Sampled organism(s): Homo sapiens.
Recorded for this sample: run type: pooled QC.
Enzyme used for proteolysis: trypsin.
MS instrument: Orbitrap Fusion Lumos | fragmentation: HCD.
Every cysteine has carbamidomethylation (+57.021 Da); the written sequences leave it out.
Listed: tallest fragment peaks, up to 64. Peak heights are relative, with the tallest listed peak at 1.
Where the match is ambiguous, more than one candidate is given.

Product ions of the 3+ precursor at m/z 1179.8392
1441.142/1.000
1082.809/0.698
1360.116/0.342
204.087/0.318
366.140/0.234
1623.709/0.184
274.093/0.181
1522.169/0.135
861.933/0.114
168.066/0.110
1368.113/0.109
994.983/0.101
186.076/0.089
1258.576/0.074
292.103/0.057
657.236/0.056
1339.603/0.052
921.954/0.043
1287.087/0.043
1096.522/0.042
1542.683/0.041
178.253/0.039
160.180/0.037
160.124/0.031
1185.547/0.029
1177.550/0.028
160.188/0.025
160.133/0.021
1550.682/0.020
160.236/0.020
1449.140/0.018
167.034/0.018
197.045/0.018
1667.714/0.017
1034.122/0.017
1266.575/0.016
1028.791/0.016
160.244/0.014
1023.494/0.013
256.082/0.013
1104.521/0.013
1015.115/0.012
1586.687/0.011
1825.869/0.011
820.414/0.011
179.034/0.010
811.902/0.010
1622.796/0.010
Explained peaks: no ion series assigned
Shortlist: unidentified